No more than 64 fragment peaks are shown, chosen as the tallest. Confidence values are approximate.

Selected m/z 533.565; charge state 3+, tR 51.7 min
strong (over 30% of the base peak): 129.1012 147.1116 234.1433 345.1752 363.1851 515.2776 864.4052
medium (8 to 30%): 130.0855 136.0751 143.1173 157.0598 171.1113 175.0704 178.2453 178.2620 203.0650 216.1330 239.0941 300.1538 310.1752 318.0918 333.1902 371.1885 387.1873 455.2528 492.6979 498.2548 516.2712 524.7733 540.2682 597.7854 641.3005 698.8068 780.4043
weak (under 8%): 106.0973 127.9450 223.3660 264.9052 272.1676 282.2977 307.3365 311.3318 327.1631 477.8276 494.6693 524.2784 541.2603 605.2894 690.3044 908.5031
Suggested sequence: SDDSN(deam)SKPNVDEYK [very strong]
Mods: deamidation on N5 | Chemical formula: C65H99N17O30 | Theoretical neutral mass: 1597.6744 Da
Ion assignments: y(1)-H2O = 129.1012, y(1)-NH3 = 130.0855, imm. Y = 136.0751, y(1) = 147.1116, a(2) = 175.0704, b(2) = 203.0650, y(2) = 310.1752, b(3) = 318.0918, y(5)^2 = 327.1631, y(9)^2 = 540.2682, y(10)^2 = 597.7854, y(11)^2 = 641.3005, y(12)-NH3^2 = 690.3044, y(12)^2 = 698.8068, y(7) = 864.4052

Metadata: Conditions of this sample: organism: Saccharomyces cerevisiae. Proteolysis was carried out with trypsin. The fragmentation method was HCD.